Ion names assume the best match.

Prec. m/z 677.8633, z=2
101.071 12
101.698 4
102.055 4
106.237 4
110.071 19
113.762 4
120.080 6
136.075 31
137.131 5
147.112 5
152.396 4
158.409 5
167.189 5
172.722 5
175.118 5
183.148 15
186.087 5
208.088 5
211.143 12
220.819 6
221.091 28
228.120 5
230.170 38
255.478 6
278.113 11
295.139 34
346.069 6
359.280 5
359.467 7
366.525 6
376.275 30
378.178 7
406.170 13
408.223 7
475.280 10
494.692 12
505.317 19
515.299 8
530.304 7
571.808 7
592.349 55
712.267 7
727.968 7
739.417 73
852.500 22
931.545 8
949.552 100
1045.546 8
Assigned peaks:
mz,ion
101.071,immonium Q
102.055,immonium E
120.080,immonium F
136.075,immonium Y
183.148,int. PL-CO
186.087,int. GQ
211.143,int. PL
221.091,b2
230.170,intact tag
278.113,b3
376.275,y1
378.178,a4
406.170,b4
475.280,y6++
505.317,y2
530.304,y7-H2O++
592.349,y3
739.417,y4
852.500,y5
931.545,y6-H2O
949.552,y6
Best hit: YGGQPLFSEK(tmt)
How sure: 99%
Mass error: -0.8 ppm
Bond coverage: 8 of 9
Source protein: Uncharacterized protein (HNRNPUL2, A0ABI7YLJ9)
Precursor neutral mass: 1353.712 Da
Order taken from the database: Y1-G2

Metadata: The sample comes from Felis catus. Experimental condition: material: kidney cortex. Peptides were produced with trypsin as the protease. Mass spectrometer used: Orbitrap Fusion Lumos.